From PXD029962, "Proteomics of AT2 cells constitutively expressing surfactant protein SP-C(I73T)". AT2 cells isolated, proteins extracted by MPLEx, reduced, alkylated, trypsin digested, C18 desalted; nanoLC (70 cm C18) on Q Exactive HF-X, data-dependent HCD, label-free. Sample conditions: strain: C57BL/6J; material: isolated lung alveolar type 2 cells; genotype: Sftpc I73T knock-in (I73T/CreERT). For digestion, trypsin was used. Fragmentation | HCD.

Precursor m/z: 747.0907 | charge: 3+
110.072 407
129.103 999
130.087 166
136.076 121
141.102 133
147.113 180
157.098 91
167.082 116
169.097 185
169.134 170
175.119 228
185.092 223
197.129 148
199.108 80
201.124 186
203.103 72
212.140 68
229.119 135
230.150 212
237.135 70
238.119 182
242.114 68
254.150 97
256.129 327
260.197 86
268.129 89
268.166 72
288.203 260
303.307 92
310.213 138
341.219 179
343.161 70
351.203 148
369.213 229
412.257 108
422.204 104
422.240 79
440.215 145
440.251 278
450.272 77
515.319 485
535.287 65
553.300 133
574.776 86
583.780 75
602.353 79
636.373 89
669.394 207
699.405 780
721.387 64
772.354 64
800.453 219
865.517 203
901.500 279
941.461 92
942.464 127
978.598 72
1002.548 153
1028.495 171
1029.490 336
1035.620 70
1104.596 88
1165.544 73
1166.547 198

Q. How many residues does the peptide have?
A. Residues: 23.

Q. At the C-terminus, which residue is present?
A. Lysine, i.e. K.

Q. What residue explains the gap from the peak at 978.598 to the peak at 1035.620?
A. The residue matching the gap of 57.022 is glycine (G), residue mass 57.021.

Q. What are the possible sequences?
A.
* TKPASLAPVLGTTTTTPSPSAIK [0.99]

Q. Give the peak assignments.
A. 147.113 y1, 260.197 y2, 515.319 y5, 602.353 y6, 699.405 y7, 800.453 y8, 901.500 y9, 1002.548 y10, 230.150 b2, 669.394 b7, 865.517 b9, 978.598 b10, 1035.620 b11, 129.103 y1-H2O, 130.087 y1-NH3, 201.124 y4-NH3²⁺, 212.140 b2-H2O, 238.119 int(PAS-H2O), 256.129 int(PAS), 268.166 int(APV), 310.213 int(PVL), 343.161 int(SPSA), 369.213 int(PASL), 440.215 int(PSPSA), 440.251 int(PASLA), 553.300 int(PSPSAI)

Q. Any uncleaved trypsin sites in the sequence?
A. Count: 0.

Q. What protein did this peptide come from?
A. Papillary Renal Cell carcinoma (Translocation-associated) (Prcc, Q9EQC8), residues 224 to 246.

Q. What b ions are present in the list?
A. b2, b7, b9, b10 and b11.

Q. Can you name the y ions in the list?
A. y1, y2, y5, y6, y7, y8, y9 and y10.